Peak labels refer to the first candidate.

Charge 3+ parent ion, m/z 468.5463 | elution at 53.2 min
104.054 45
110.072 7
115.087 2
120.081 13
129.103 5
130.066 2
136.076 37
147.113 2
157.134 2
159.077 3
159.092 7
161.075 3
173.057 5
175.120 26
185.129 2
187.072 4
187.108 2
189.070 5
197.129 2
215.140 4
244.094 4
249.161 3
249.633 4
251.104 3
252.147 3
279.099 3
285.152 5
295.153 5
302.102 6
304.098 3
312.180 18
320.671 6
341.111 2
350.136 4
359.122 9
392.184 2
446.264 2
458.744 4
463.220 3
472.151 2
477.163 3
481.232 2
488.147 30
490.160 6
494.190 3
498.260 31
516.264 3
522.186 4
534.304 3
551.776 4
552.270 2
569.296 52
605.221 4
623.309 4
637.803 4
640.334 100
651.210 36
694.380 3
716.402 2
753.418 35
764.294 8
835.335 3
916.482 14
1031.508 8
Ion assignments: [(175.120, "y1"), (312.180, "y2"), (498.260, "y3"), (249.633, "y3(2+)"), (569.296, "y4"), (285.152, "y4(2+)"), (640.334, "y5"), (320.671, "y5(2+)"), (753.418, "y6"), (916.482, "y7"), (458.744, "y7(2+)"), (1031.508, "y8"), (516.264, "y8(2+)"), (551.776, "y9(2+)"), (488.147, "b5"), (651.210, "b6"), (764.294, "b7"), (835.335, "b8"), (295.153, "y2-17"), (481.232, "y3-17"), (552.270, "y4-17"), (623.309, "y5-17"), (157.134, "internal LA-28"), (159.077, "internal AD-28"), (185.129, "internal LA"), (187.072, "internal AD"), (251.104, "internal DY-28"), (279.099, "internal DY"), (341.111, "internal GD[-18.0106]AD"), (350.136, "internal ADY"), (392.184, "internal DYL"), (463.220, "internal ADYL"), (104.054, "imm(M)"), (110.072, "imm(H)"), (136.076, "imm(Y)"), (159.092, "imm(W)")]
Proposed peptide: M[+15.9949]GD[-18.0106]ADYLAAWHR, 0.90
Molecular formula: C62H86N18O18S
Theoretical neutral mass: 1402.6088 Da
Precursor mass error: +5.9 ppm
Cleavages seen: 9 of 11
Protein: Protein deacetylase HDAC6 (HDAC6, Q9UBN7)

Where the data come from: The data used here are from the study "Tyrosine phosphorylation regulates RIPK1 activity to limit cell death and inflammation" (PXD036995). Species: Homo sapiens. The sample: strain: HEK293T; material: cells; genotype: overexpression of Flag-tagged human RIPK1; treatment: anti-Flag pull-down of Flag-RIPK1; extract: anti-Flag immunoprecipitate, in-gel tryptic digest. The peptides come from proteins digested with trypsin. Precursors were fragmented using HCD; instrument: Orbitrap Fusion.